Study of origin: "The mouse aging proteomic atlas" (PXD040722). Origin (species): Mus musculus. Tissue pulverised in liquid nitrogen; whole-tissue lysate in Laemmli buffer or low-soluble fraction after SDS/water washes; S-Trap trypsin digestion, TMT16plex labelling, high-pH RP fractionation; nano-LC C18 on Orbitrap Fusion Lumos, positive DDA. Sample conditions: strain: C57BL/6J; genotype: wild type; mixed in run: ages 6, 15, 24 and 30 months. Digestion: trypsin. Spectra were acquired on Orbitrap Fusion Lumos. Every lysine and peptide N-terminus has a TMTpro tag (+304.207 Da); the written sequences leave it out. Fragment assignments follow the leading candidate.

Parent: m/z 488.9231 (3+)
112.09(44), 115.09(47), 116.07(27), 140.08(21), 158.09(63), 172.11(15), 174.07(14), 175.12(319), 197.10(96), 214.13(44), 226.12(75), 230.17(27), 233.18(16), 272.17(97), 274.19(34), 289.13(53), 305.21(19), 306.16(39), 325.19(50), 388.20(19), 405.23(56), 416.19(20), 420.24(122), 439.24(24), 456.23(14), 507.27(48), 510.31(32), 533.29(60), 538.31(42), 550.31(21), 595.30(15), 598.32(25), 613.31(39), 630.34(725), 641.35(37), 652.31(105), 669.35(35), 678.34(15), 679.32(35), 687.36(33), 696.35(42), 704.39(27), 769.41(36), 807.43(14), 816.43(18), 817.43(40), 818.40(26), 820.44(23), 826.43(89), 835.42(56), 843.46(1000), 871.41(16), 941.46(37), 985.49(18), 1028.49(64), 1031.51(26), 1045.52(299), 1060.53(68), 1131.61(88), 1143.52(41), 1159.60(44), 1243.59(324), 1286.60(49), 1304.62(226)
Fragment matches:
175.12  y1 +R
306.16  y2 +M
405.23  y3 +V
533.29  y4 +Q
630.34  y5 +P
843.46  y7 +GR
1045.52  y9 +SD
420.24  b1 +D
507.27  b2 +S
679.32  b4 +DG
835.42  b5 +R
1060.53  b7 +PQ
1159.60  b8 +V
158.09  y1-NH3
289.13  y2-NH3
388.20  y3-NH3
613.31  y5-NH3
769.41  y6-NH3
826.43  y7-NH3
941.46  y8-NH3
1028.49  y9-NH3
818.40  b5-NH3
807.43  a5
1131.61  a8
214.13  internal GR
226.12  internal PQ
325.19  internal PQV
416.19  internal SDGR
439.24  internal GRPQ
456.23  internal PQVM
112.09  imm R-NH3
305.21  whole tag
What it could be:
1) DSDGRPQVMR - high, 99%
Mods: only the fixed ones | Calculated mass: 1463.7476 Da | Cleavages seen: 9 of 9 | Neutral mass: 1463.747 Da | Order not fixed by the main ion series: none